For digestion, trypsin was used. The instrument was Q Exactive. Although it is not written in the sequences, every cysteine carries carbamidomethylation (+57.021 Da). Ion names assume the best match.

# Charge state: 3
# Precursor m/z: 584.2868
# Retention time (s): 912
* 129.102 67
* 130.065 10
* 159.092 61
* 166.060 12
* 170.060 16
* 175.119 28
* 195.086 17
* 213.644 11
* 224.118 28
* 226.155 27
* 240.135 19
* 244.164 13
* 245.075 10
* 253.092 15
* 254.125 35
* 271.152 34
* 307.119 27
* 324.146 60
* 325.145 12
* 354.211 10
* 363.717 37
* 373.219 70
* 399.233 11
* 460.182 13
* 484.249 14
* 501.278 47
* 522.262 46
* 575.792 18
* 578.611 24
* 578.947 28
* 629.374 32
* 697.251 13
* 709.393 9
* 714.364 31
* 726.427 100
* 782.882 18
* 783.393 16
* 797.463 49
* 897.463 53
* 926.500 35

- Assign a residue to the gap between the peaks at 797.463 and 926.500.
  The match is glutamate (E): gap 129.037, residue mass 129.043.

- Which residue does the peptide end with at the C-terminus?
  It is arginine (R).

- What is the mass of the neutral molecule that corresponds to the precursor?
  1749.839 Da, where the mass equals 3 times (m/z − 1.00728).

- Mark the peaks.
  - imm. W, 159.09
- y1, 175.12
- internal-PK, 226.16
- internal-DE, 245.08
- internal-HD, 253.09
- b2, 324.15
- internal-PKQ, 354.21
- y6^2, 363.72
- y3, 373.22
- y7^2, 399.23
- y4-17, 484.25
- y4, 501.28
- y13^3, 522.26
- prec-17^3, 578.61
- prec-17^3 M+1, 578.95
- y5, 629.37
- b5, 697.25
- y6-17, 709.39
- y12^2, 714.36
- y6, 726.43
- y13^2, 782.88
- y7, 797.46
- y8, 926.50

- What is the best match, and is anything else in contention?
  WHDEEKEAPKQPTR
Match probability: 0.99